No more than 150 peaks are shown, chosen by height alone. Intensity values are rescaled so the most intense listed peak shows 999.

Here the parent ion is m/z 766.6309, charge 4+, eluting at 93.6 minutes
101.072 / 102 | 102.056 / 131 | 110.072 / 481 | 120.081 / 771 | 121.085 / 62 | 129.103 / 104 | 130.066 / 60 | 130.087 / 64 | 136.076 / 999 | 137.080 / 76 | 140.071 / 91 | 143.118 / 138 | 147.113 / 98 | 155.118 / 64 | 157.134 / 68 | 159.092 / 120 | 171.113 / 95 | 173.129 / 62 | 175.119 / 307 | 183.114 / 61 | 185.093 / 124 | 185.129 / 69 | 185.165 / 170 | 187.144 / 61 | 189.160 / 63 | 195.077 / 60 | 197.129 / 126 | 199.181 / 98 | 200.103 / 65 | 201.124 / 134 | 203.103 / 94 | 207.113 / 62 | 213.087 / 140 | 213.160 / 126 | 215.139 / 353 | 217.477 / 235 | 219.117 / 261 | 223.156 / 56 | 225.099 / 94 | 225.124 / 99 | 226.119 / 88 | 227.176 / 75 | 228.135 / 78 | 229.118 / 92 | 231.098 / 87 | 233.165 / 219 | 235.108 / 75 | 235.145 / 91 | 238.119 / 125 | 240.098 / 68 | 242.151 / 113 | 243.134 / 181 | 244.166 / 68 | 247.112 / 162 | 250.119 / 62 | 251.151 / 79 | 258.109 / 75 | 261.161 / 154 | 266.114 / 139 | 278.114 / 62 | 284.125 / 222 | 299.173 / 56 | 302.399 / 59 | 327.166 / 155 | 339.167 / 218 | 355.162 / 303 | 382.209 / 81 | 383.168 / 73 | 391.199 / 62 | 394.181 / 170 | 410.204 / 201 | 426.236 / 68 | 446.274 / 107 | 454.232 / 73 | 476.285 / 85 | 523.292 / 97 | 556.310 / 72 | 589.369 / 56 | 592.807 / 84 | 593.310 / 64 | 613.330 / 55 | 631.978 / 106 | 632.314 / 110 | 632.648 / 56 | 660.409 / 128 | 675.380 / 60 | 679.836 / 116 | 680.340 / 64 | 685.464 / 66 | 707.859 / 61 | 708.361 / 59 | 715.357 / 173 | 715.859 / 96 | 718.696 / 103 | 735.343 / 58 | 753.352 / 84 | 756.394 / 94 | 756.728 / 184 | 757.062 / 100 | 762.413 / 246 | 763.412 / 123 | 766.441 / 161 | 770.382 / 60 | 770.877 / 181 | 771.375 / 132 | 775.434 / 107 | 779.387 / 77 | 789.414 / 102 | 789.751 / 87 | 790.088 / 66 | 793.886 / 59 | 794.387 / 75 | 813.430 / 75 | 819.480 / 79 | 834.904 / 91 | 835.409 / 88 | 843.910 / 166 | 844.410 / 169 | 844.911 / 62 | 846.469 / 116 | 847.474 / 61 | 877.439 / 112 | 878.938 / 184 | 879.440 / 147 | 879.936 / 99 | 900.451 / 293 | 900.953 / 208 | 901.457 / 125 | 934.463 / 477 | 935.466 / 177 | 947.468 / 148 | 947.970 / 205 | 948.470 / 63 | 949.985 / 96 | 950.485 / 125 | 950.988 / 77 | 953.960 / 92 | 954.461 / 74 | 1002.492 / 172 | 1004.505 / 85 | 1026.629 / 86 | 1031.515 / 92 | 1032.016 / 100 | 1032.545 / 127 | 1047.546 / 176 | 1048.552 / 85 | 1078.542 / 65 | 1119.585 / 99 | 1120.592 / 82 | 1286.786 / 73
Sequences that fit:
  ELGGAIDFGAAYVLEQASSHIGN(deam)STQATVR (confidence 98%)
Formula: C132H207N37O47
Backbone bonds with an ion: 16 of 29
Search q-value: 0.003
Taxon: Homo sapiens
Observed mass: 3062.494 Da
Order not shown by the fragments: E1-L2, G3-A11, T25-Q26, A27-V29
Assigned peaks: imm(Q) 101.072, a1+ 102.056, imm(H) 110.072, imm(F) 120.081, imm(F) iso1 121.085, imm(Y) 136.076, imm(Y) iso1 137.080, int LG-CO 143.118, int AI-CO 157.134, int LG 171.113, int TV-CO 173.129, y1+ 175.119, int TV-H2O 183.114, int AI 185.129, int VL-CO 185.165, int QA 200.103, int TV 201.124, int AY-CO 207.113, int VL 213.160, a2+ 215.139, int HI-CO 223.156, int SH 225.099, b2-H2O+ 225.124, int LGG 228.135, int ID 229.118, int AY 235.108, int EQ-H2O 240.098, int GAI 242.151, b2+ 243.134, int HI 251.151, int EQ 258.109, int LGGA 299.173, b4-H2O+ 339.167, int ASSH 383.168, b5-H2O+ 410.204, y4+ 446.274, b6-H2O+ 523.292, y11++ 592.807, y11++ iso1 593.310, y6+ 675.380, y13++ 679.836, y13++ iso1 680.340, y14++ 715.357, y14++ iso1 715.859, y7+ 762.413, y7+ iso1 763.412, y15-H2O++ 770.382, y15-NH3++ 770.877, y15-NH3++ iso1 771.375, y15++ 779.387, y16-H2O++ 834.904, y16-H2O++ iso1 835.409, y16++ 843.910, y16++ iso1 844.410, y16++ iso2 844.911, y8+ 877.439, y17++ 900.451, y17++ iso1 900.953, y17++ iso2 901.457, y9+ 934.463, y9+ iso1 935.466, y18++ 949.985, y18++ iso1 950.485, y18++ iso2 950.988, b11+ 1002.492, y19++ 1031.515, y19++ iso1 1032.016, y10+ 1047.546, y10+ iso1 1048.552

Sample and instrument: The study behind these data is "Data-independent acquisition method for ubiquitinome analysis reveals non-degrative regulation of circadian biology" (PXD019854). Sample organism: Homo sapiens. Recorded for this sample: strain: U2OS; material: cells; treatment: MG132 (proteasome inhibitor); dose: 10 µM; time: 4 h; medium: DMEM with 10% fetal bovine serum; extract: diGly (K-ε-GG) antibody enrichment; fraction: pool P1. Proteins were digested with trypsin. Which instrument and fragmentation? Q Exactive and HCD.